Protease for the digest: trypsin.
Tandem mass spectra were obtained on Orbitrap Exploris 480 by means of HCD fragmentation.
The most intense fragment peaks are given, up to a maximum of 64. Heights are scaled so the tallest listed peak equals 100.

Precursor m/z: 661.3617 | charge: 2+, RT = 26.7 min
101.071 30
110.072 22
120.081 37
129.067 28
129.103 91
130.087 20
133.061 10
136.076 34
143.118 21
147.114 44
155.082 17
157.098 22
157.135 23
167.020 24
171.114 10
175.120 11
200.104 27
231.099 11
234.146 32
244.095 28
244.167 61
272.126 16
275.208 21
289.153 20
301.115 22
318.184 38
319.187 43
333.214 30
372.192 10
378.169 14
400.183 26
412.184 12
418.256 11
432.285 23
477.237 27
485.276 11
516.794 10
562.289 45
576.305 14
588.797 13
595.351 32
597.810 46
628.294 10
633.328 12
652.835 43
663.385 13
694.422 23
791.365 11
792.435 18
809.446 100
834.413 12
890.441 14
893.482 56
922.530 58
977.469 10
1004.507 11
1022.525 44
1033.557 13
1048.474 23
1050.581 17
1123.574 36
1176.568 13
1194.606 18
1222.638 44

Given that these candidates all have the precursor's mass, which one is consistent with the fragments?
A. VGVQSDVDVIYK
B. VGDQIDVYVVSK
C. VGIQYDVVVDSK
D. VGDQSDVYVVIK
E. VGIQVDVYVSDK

B

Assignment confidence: 0.99
What each peak is:
147.114: y1
234.146: y2
333.214: y3
432.285: y4
595.351: y5
694.422: y6
809.446: y7
922.530: y8
1050.581: y9
1222.638: y11
157.098: b2
272.126: b3
400.183: b4
628.294: b6
890.441: b8
130.087: y1-NH3
1033.557: y9-NH3
516.794: y9-H2O 2+
129.103: a2
372.192: a4
652.835: prec-NH3 2+
244.095: int DQ
301.115: int GDQ
378.169: int DVY
477.237: int DVYV
101.071: imm. Q
136.076: imm. Y